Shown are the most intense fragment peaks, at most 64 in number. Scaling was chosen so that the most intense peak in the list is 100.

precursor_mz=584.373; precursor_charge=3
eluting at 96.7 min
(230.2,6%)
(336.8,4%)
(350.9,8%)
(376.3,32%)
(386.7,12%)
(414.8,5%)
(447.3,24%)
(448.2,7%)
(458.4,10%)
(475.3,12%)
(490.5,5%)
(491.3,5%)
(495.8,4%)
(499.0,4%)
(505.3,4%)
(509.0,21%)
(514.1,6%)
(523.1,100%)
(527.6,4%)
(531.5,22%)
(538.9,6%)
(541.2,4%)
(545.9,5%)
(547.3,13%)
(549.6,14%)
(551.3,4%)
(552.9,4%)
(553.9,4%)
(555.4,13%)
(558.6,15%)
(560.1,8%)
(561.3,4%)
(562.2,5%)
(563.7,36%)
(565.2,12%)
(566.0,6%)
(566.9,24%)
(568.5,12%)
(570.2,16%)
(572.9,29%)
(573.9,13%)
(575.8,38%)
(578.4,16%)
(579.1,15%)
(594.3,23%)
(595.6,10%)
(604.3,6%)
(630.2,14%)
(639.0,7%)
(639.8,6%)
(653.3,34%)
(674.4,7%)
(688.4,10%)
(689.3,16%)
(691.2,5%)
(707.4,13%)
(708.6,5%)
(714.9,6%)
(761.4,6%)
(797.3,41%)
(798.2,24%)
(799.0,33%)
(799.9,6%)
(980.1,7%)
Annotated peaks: 350.9 is b2(2+) | 376.3 is y1 | 414.8 is b4(2+) | 447.3 is y2 | 448.2 is y2 isotope | 458.4 is b5(2+) | 523.1 is b6(2+) | 578.4 is p-H2O(3+) | 594.3 is y3 | 653.3 is b8(2+) | 688.4 is b9(2+) | 707.4 is y4
Potential peptides: {"(tmt)-K(tmt)LAGSELFAK(tmt)": "firm"}
Theoretical neutral mass: 1750.0961 Da
Matched intensity: 32%
Bonds covered: 7 of 9
Protein: Zinc finger CCCH domain-containing protein 13 (ZC3H13, Q5T200)
Protein positions: 1535-1544
Measured neutral mass: 1750.097 Da
Residues the ladder does not order: K1-L2, A3-G4

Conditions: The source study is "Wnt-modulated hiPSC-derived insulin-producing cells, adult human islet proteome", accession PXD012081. Sample: Homo sapiens. Recorded for this sample: run type: fraction series; material: hiPSC-derived pancreatic endocrine cells and adult pancreatic islets (mixed in TMT pool); extract: basic pH reversed-phase peptide fraction. Proteins were cut into peptides with trypsin. Which instrument and fragmentation? Orbitrap Fusion and CID. Fragment masses are of low resolution, good to about 0.5 m/z.